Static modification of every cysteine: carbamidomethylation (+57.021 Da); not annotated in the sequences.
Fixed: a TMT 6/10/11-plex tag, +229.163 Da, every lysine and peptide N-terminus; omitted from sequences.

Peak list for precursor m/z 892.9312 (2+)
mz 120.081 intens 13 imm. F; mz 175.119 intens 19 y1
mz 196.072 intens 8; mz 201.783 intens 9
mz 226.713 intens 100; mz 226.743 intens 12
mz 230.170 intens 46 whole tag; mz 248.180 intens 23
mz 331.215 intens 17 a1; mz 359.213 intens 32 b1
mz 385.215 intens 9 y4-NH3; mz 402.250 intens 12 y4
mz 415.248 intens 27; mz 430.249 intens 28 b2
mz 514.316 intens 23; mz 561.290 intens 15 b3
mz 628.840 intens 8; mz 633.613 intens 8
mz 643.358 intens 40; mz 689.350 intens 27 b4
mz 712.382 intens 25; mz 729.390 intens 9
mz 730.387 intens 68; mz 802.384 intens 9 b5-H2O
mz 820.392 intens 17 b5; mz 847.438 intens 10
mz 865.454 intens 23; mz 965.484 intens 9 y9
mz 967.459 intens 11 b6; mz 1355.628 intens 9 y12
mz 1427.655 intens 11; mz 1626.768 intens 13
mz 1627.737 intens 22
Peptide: EAMQMFNSSQIGGR [99%]
PTMs: only the fixed ones
Formula: C71[13C]4H122N21[15N]O24S2
Theoretical neutral mass: 1783.8548 Da
Precursor error: -3.9 ppm
Explained intensity: 38%
Bond coverage: 8 of 13
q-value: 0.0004
Order not shown by the fragments: N7-Q10, I11-G13

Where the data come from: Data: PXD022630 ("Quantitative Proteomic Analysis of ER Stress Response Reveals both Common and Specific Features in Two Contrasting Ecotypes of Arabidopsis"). In terms of species, the sample is from Arabidopsis thaliana. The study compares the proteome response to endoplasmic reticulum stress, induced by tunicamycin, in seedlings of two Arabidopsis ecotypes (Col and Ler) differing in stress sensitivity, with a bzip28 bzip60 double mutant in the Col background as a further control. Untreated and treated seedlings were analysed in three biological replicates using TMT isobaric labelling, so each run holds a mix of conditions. Experimental condition: material: whole seedlings. Peptides were generated by digestion with trypsin. Note that the data were acquired on Q Exactive with HCD fragmentation.